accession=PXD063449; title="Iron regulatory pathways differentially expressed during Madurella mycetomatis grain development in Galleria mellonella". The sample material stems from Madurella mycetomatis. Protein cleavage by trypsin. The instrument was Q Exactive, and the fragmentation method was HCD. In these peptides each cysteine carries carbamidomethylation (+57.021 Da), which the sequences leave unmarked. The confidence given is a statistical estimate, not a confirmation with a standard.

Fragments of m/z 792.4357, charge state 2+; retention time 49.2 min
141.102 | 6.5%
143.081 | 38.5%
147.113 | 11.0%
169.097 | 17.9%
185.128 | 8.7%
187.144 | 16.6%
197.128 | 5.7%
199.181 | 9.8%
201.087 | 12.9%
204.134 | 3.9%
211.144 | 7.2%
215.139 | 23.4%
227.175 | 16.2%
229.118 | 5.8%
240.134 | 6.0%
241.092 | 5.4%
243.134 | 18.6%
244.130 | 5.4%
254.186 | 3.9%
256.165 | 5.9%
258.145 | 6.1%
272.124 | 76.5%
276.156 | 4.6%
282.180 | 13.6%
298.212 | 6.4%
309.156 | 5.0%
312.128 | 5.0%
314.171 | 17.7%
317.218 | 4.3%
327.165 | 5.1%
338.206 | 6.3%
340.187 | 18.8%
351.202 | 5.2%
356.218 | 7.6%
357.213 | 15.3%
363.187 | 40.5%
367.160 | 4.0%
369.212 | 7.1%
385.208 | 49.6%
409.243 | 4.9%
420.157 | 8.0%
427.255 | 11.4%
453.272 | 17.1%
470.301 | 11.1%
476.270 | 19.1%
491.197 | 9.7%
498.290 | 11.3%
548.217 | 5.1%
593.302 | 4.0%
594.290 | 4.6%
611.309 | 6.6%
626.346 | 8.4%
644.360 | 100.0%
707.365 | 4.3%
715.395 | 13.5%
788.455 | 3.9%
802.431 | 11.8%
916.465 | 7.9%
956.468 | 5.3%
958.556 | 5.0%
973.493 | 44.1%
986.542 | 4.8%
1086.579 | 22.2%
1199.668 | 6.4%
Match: AAELLLGNSAPAISEK
Probability: 0.99
Close rivals: -
Mods: none | Chemical formula: C69H118N18O24 | Mass error: +0.1 ppm | Share of listed intensity explained: 78% | Source protein: Aspartate aminotransferase (MMYC01_200901, A0A175WED4) | Position in protein: 118-133 | Species: Madurella mycetomatis | Measured neutral mass: 1582.857 Da
Peaks accounted for:
- y6, 644.36
- b3, 272.12
- b4, 385.21
- y10, 973.49
- y3, 363.19
- b2, 143.08
- internal-EL-CO, 215.14
- y11, 1086.58
- y4, 476.27
- internal-EL, 243.13
- internal-AP, 169.10
- internal-AEL, 314.17
- internal-LL, 227.18
- a4, 357.21
- internal-PAI, 282.18
- y7, 715.40
- internal-AE, 201.09
- y8, 802.43
- internal-AELL, 427.26
- b5, 498.29
- y1, 147.11
- internal-LL-CO, 199.18
- internal-AI, 185.13
- y6-H2O, 626.35
- y9, 916.47
- internal-ELL, 356.22
- internal-PAIS, 369.21
- internal-AP-CO, 141.10
- y12, 1199.67
- internal-ELL-H2O, 338.21
- y2-H2O, 258.15
- internal-APA, 240.13
- a3, 244.13
- y10-NH3, 956.47
- internal-SAPA, 327.17
- y2, 276.16